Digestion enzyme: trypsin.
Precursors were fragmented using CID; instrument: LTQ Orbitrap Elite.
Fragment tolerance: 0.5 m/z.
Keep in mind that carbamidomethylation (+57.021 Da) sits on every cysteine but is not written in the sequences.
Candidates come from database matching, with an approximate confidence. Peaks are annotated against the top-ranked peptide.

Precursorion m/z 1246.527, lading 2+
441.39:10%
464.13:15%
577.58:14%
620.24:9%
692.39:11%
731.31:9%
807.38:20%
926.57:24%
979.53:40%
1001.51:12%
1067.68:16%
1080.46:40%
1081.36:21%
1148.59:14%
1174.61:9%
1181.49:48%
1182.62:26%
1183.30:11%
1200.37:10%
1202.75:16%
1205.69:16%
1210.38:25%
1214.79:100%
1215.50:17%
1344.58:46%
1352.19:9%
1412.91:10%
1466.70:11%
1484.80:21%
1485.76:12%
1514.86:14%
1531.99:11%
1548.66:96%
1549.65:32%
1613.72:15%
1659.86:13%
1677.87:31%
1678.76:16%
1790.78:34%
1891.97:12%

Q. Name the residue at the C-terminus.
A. R, that is, arginine.

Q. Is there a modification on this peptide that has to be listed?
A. Affirmative: oxidation on M5 and oxidation on M11.

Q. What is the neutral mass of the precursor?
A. The calculation (m/z − 1.00728) × 2 returns 2491.039 Da.

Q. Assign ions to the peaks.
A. y(4) = 464.13, y(6) = 692.39, y(7) = 807.38, y(9) = 979.53, y(10) = 1080.46, y(11) = 1181.49, y(12) = 1344.58, y(14) = 1548.66, y(15) = 1677.87, y(16) = 1790.78, y(17) = 1891.97, b(10) = 1001.51, b(11) = 1148.59, y(19)-H2O++ = 1067.68, b(9)-H2O = 926.57, y(10) iso1 = 1081.36, y(11) iso1 = 1182.62, y(14) iso1 = 1549.65, y(15) iso1 = 1678.76

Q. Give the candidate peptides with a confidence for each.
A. GPADM(+15.99)LTLEGM(+15.99)YTTGDDDLSDSR
How sure: confident, 98%